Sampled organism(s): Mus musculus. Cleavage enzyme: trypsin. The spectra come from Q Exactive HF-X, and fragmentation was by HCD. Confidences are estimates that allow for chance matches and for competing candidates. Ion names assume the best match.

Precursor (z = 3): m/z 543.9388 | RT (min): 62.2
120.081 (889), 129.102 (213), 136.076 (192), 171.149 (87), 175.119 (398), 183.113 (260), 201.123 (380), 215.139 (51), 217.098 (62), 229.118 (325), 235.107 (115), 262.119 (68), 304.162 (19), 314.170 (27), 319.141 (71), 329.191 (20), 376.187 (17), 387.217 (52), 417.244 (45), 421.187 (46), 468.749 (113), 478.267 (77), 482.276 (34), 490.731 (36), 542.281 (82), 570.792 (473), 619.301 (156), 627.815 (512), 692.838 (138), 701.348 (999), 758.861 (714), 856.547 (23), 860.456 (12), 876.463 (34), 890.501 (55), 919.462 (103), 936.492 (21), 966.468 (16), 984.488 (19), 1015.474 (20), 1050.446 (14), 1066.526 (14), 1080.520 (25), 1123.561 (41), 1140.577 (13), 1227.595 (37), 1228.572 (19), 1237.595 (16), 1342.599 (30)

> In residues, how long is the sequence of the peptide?
13 residues long.

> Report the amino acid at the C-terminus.
Arginine, i.e. R.

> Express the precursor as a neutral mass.
Subtract 1.00728 from the m/z and multiply the result by 3: 1628.795 Da.

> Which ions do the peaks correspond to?
175.119 y1 +R; 304.162 y2 +E; 417.244 y3 +L; 387.217 y6++ +AER; 936.492 y7 +Y; 468.749 y7++; 542.281 y8++ +F; 1140.577 y9 +G; 570.792 y9++; 627.815 y10++ +N; 701.348 y11++ +F; 758.861 y12++ +D; 229.118 b2 +LD; 376.187 b3 +F; 919.462 y7-NH3; 1066.526 y8-NH3; 1123.561 y9-NH3; 1237.595 y10-NH3; 619.301 y10-NH3++; 692.838 y11-NH3++; 201.123 a2; 235.107 int YA; 262.119 int FN; 319.141 int FNG; 120.081 imm F; 136.076 imm Y

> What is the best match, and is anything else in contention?
1. LDFNGFYAERLER [99%]

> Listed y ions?
y1, y2, y3, y6, y7, y8, y9, y10, y11 and y12.

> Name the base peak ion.
The annotation at m/z 701.348 is y11++, which stands for the last 11 residues (FNGFYAERLER), charge 2+.